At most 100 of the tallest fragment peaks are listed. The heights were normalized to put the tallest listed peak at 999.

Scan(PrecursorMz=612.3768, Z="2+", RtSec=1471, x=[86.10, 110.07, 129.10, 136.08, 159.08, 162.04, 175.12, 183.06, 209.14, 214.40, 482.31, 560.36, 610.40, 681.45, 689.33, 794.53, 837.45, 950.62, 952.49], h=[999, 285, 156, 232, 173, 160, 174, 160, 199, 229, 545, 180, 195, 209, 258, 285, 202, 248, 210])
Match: SSVGVIAKPPIR
Confidence in the match: secure, 99%
Mods: none
Formula: C55H98N16O15
Intensity explained: 52%
Bond coverage: 5 of 11
Stretches of unproven order: S1-V3, G4-V5, A7-K8, P9-I11
Matched peaks: y1 +R (175.12), y4 +PPI (482.31), y6 +AK (681.45), y7 +I (794.53), y9 +GV (950.62), y11-NH3++ (560.36), imm L/I (86.10)

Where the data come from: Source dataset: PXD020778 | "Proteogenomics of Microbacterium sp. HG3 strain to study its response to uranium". The analysed material came from Microbacterium sp. The sample: strain: HG3. Protein digestion was performed with trypsin. Instrument used: Q Exactive HF.